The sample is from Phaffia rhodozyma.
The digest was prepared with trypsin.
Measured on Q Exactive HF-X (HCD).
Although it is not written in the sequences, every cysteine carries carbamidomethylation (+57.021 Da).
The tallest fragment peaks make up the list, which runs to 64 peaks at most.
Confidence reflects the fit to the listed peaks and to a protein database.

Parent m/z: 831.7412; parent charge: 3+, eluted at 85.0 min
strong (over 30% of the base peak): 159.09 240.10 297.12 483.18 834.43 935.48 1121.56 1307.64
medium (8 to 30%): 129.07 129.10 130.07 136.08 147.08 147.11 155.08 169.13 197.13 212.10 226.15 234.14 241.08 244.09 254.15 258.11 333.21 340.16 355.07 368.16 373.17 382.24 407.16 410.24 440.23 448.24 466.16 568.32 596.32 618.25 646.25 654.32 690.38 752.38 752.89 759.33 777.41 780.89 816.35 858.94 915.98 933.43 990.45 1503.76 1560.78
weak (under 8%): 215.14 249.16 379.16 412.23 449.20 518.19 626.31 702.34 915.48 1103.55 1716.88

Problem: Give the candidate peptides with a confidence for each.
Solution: EQGADYIGVGPVWWTGSK(+114.04)DVSK
Match probability: 0.99

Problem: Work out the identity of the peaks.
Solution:
y(8) 935.48
immonium W 159.09
y(9) 1121.56
b(5)-H2O 483.18
y(7) 834.43
b(3)-H2O 297.12
b(2)-H2O 240.10
y(10) 1307.64
int. GA 129.07
y(2) 234.14
b(6)-H2O 646.25
y(13)^2 780.89
y(13) 1560.78
b(4)-H2O 368.16
y(15)^2 858.94
int. GAD 244.09
b(2) 258.11
int. PV-CO 169.13
y(12)^2 13C 752.89
y(12)^2 752.38
int. GP 155.08
int. VGP 254.15
int. GPVW 440.23
y(4) 448.24
y(10)^2 654.32
y(1)-H2O 129.10
y(3) 333.21
y(6) 777.41
y(12) 1503.76
int. GADY 407.16
immonium Y 136.08
b(9) 933.43
int. WW 373.17
int. PV 197.13
y(16)^2 13C 915.98
y(5) 690.38
b(7)-H2O 759.33
y(1) 147.11
b(2)-NH3 241.08
b(10) 990.45
b(8)-H2O 816.35
int. DYIG 449.20
y(9)-H2O 1103.55
y(15) 1716.88
y(16)^2 915.48

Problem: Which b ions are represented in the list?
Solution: b2, b9 and b10.

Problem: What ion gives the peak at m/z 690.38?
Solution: The peak at m/z 690.38 is assigned to y(5), which represents the last 5 residues (KDVSK), charge 1+.